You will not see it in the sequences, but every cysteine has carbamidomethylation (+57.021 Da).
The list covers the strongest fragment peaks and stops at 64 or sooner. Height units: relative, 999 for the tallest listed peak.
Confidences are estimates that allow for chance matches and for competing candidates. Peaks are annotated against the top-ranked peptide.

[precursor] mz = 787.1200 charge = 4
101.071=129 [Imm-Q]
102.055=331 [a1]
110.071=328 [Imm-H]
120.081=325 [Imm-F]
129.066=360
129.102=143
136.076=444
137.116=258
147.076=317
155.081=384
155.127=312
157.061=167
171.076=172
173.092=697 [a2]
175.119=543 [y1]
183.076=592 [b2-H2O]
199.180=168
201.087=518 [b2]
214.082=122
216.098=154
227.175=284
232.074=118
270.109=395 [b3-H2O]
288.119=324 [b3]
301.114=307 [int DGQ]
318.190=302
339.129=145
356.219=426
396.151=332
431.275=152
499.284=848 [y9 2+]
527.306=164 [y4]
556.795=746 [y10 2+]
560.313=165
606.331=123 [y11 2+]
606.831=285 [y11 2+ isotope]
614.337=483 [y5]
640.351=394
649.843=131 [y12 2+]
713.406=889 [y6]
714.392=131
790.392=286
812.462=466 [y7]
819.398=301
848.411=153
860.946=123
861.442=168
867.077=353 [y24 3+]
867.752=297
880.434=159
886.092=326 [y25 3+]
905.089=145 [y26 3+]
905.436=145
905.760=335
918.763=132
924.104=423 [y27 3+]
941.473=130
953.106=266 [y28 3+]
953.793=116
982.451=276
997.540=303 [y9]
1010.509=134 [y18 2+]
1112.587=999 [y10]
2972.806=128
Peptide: EASSGGGGSSSNFHINVEESVDGQVVSSHKR as its M+1 isotope
Reliability: favoured, 70%
Not ruled out: EASSGGGGSSSN(deam)FHINVEESVDGQVVSSHKR [outside chance, 15%]
The extra dalton could be deamidation or an isotope peak.
Observed mass: 3144.451 Da (M+1 peak)

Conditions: Organism of origin: Homo sapiens. Conditions of this sample: material: formalin-fixed paraffin-embedded tumor tissue; clinical group: diffuse large B-cell lymphoma; mixed: patient tumor and super-SILAC cell line standard; extract: tryptic peptides, strong anion exchange fractionation. The proteins had been digested by trypsin. Ions fragmented via HCD.